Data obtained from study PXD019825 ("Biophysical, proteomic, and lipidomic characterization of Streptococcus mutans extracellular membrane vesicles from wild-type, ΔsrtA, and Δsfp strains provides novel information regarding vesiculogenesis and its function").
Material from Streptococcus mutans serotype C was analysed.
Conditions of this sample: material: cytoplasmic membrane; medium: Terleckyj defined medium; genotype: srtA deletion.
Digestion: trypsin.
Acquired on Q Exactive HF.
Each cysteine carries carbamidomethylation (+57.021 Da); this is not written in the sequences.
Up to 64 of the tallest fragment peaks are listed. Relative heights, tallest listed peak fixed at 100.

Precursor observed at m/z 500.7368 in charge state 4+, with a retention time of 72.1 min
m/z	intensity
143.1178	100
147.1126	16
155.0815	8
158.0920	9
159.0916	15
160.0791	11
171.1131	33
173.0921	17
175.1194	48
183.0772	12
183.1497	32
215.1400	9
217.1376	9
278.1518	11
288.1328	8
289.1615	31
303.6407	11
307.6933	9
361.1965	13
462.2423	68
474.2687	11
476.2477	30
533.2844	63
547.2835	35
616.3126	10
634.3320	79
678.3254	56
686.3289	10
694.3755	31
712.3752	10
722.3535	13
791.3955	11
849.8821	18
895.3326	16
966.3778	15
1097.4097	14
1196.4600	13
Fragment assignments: 175.1194 y1 | 361.1965 y2 | 462.2423 y3 | 533.2844 y4 | 634.3320 y5 | 171.1131 b2 | 158.0920 y1-NH3 | 143.1178 a2 | 155.0815 internal TA-H2O | 173.0921 internal TA | 288.1328 internal TW | 159.0916 imm W
Leading candidate: GLMTDDDRYEAVTATWR
Reliability: 90%
Also possible: none
Mods: none
Molecular formula: C85H130N24O30S
Calculated monoisotopic mass: 1998.9105 Da
Error: +3.8 ppm
Backbone bonds with an ion: 6 of 16
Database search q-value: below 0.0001
Order not fixed by the main ion series: G1-L2, M3-V12